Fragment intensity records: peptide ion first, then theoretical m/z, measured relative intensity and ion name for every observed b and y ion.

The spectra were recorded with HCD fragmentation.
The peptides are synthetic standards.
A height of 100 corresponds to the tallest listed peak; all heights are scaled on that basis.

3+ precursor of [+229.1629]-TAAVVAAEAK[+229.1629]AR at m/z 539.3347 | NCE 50
175.119 45 y1
246.156 9 y2
331.218 27 b1
337.729 11 y4^2+
402.255 50 b2
437.769 2 y6^2+
473.292 100 b3
522.822 3 y8^2+
572.361 60 b4
603.414 2 y3
671.429 16 b5
674.451 8 y4
742.466 8 b6
803.494 3 y5
813.503 3 b7
874.531 6 y6
942.546 2 b8
945.568 11 y7
1044.636 9 y8
1143.705 3 y9
1214.742 2 y10
1285.779 1 y11

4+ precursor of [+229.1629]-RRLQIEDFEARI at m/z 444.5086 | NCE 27
132.102 3 y1
261.843 2 b4^3+
288.203 2 y2
299.538 2 b5^3+
318.179 3 y5^2+
342.552 17 b6^3+
359.240 37 y3
380.894 100 b7^3+
429.917 8 b8^3+
472.931 12 b9^3+
488.283 30 y4
513.325 5 b6^2+
570.838 52 b7^2+
635.351 10 y5
644.372 20 b8^2+
708.893 3 b9^2+
750.378 5 y6

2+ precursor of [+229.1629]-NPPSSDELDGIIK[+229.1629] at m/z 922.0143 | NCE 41
344.213 100 b1
376.276 69 y1
441.266 16 b2
489.360 42 y2
602.444 6 y3
625.351 3 b4
659.465 55 y4
701.885 2 y11^2+
712.383 2 b5
750.411 7 y12^2+
774.492 16 y5
827.410 8 b6
887.576 7 y6
956.452 5 b7
1016.619 6 y7
1069.536 1 b8
1131.646 2 y8
1184.563 4 b9
1218.678 3 y9
1241.585 4 b10
1305.710 3 y10
1354.669 1 b11
1402.763 4 y11
1499.815 4 y12

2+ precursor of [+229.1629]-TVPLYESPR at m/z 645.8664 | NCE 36
175.119 16 y1
272.172 17 y2
331.218 67 b1
359.204 45 y3
430.286 78 b2
431.227 3 y7^2+
488.246 4 y4
527.339 2 b3
640.423 44 b4
651.310 8 y5
764.394 5 y6
803.486 26 b5
861.446 100 y7
932.529 38 b6
960.515 29 y8
1019.561 20 b7

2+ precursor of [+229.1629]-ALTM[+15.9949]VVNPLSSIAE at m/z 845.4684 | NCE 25
148.060 1 y1
219.098 10 y2
301.207 1 b1
332.182 2 y3
414.291 2 b2
419.214 2 y4
506.246 4 y5
515.339 2 b3
662.374 25 b4
716.383 12 y7
761.443 14 b5
830.425 4 y8
860.511 51 b6
974.554 100 b7
1184.691 10 b9
1271.723 4 b10
1358.755 2 b11

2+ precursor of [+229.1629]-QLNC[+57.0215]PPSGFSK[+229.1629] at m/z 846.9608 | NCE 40
358.229 100 b1
376.276 27 y1
426.245 2 y6^2+
463.308 29 y2
471.313 35 b2
474.771 6 y7^2+
585.356 44 b3
610.376 13 y3
667.398 17 y4
745.386 25 b4
754.430 12 y5
842.439 2 b5
851.482 34 y6
948.535 43 y7
1083.545 2 b8
1108.566 5 y8

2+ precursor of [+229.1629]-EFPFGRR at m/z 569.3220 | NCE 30
175.119 100 y1
331.220 5 y2
359.213 21 b1
390.219 5 y6^2+
482.266 12 b6^2+
506.281 14 b2
632.363 9 y5
750.402 4 b4
779.431 14 y6
807.424 5 b5
963.525 66 b6